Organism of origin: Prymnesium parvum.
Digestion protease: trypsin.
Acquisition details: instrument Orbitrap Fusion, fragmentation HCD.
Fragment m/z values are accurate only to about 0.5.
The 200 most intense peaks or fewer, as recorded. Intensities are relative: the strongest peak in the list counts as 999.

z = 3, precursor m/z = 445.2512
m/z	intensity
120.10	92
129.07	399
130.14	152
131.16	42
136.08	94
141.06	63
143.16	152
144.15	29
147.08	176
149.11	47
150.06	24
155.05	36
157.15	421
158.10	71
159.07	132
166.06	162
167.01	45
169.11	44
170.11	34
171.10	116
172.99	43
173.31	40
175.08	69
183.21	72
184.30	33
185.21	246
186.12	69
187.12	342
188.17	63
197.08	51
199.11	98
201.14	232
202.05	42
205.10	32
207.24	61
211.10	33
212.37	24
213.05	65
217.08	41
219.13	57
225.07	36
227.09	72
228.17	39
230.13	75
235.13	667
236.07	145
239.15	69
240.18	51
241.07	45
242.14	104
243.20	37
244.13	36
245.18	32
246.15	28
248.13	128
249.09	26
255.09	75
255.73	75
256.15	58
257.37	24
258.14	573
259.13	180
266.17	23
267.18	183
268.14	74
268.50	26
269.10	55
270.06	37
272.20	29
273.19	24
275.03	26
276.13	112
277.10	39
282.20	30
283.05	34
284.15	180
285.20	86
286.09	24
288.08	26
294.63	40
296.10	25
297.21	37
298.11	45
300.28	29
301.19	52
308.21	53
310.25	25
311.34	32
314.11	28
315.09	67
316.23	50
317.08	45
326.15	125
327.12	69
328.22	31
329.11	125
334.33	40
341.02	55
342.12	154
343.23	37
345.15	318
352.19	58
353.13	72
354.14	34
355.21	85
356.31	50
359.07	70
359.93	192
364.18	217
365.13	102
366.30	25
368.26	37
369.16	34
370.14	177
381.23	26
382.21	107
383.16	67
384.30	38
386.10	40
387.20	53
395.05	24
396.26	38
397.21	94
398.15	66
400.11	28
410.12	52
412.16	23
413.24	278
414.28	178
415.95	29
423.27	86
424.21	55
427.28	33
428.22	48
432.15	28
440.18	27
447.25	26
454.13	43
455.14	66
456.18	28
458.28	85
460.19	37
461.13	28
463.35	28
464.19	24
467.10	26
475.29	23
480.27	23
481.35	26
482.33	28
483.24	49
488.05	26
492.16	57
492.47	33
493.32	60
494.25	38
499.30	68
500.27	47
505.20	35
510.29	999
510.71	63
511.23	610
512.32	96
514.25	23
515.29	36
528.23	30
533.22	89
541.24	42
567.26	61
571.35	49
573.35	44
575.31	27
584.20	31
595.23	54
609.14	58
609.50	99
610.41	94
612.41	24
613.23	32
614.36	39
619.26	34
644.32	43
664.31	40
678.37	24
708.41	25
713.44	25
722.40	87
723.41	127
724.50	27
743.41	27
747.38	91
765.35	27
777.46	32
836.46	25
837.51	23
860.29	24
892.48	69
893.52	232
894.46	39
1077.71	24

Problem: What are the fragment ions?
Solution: 510.29 y4, 258.14 b3, 129.07 b2, 413.24 y3, 147.08 y1, 329.11 b4, 276.13 y2, 609.50 y5, 722.40 y6, 499.30 b6, 612.41 b7

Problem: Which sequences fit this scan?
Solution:
  AGEAIGLLVPHEK, probability 0.99

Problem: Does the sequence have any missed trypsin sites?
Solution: Zero missed sites.

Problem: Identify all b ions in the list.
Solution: b2, b3, b4, b6 and b7.